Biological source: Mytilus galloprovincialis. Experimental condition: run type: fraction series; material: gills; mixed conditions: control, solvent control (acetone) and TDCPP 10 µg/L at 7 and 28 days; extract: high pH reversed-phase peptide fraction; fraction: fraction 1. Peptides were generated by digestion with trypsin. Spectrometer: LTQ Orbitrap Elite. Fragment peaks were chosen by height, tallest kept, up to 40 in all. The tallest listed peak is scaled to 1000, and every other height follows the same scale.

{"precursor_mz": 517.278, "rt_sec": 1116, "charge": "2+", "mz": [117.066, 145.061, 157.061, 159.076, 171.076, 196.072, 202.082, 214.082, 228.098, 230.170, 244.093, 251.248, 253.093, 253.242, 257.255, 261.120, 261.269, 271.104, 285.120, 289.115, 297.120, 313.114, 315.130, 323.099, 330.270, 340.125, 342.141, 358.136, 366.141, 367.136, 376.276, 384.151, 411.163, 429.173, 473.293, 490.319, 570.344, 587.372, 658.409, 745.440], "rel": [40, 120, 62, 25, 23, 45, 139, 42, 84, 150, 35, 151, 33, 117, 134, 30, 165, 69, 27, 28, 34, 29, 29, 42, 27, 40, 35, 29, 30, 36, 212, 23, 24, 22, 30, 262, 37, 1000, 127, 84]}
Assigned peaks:
y3+ 587.37
y2+ 490.32
y1+ 376.28
intact tag 230.17
b3+ 202.08
y4+ 658.41
b2+ 145.06
y5+ 745.44
b4-H2O+ 271.10
a2+ 117.07
y3-NH3+ 570.34
y2-NH3+ 473.29
a4+ 261.12
b5-H2O+ 358.14
b4+ 289.12
int(SA) 159.08
b6-H2O+ 429.17
Proposed peptide: SGGSSAPNK[TMT6plex] (0.99)
Molecular formula: C39[13C]4H73N12[15N]O16
Monoisotopic mass: 1032.5403 Da
Share of listed intensity explained: 66%
Bond coverage: 7 of 8
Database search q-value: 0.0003
Protein: calcium/calmodulin-dependent protein kinase (MGAL_10B033051, A0A8B6CT41)
Residues the ladder does not order: S1-G2